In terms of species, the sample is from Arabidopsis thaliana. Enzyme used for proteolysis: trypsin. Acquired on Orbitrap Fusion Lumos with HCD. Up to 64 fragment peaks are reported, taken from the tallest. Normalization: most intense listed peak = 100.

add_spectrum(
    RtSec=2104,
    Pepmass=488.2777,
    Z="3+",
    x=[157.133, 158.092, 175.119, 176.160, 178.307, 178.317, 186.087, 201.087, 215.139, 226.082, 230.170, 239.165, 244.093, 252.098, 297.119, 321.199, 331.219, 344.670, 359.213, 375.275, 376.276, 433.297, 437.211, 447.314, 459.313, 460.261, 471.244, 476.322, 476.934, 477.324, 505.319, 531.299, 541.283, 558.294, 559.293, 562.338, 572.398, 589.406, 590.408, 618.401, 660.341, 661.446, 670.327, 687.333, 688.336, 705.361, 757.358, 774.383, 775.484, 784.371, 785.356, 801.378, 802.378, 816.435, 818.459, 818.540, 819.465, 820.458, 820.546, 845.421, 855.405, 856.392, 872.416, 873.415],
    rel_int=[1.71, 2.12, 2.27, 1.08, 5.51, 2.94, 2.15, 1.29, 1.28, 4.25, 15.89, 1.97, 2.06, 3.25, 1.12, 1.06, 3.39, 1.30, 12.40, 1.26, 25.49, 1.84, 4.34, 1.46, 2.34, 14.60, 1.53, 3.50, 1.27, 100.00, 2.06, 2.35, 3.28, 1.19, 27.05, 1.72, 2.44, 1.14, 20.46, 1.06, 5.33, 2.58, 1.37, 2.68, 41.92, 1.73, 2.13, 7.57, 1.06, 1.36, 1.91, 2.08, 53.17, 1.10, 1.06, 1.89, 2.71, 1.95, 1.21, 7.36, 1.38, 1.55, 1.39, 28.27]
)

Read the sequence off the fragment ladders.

Since the precursor at m/z 488.2777 has charge 3+, its neutral mass is 1461.811 Da.

From a start of water plus a proton (19.018), the y ions read from the C-terminal end:
y1 376.276: +357.258 = K(+229.16)
y2 477.324: +101.048 = T
y3 590.408: +113.084 = L/I
y4 661.446: +71.038 = A
y5 775.484: +114.038 = N
Between the last y ion and the whole peptide (MH+): 687.33 = residues left unassigned

Series: b; read from: N-terminus; start: a proton (1.007):
b1 359.213: +358.206 = E with the terminal +229.16
b3 559.293: +200.080 = a gap that may be A + E (this step gives no order)
b4 688.336: +129.043 = E
b5 802.378: +114.042 = N
b6 873.415: +71.037 = A
Between the last b ion and the whole peptide (MH+ - H2O): 571.39 = residues left unassigned

The steps fix [+229.1629]-E<200.080>ENALTK[+229.1629], where a mass stands for residues that they leave open. I and L are not distinguished.

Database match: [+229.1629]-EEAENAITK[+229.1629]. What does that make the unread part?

EA weighs 200.080, for the gap of 200.080.
Peptide mass: 1461.808 Da (calculated).

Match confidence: 0.99
Annotation: int(NA-CO) = 158.092, int(NA) = 186.087, int(EA) = 201.087, int(IT) = 215.139, int(EN-H2O) = 226.082, whole tag = 230.170, y2++ = 239.165, int(EN) = 244.093, a1 = 331.219, b1 = 359.213, y1 = 376.276, y2-H2O = 459.313, a2 = 460.261, y2 = 477.324, a3 = 531.299, b3-H2O = 541.283, b3 = 559.293, y3-H2O = 572.398, y3 = 590.408, a4 = 660.341, y4 = 661.446, b4-H2O = 670.327, b4 = 688.336, a5 = 774.383, y5 = 775.484, b5-H2O = 784.371, b5-NH3 = 785.356, b5 = 802.378, a6 = 845.421, b6-H2O = 855.405, b6-NH3 = 856.392, b6 = 873.415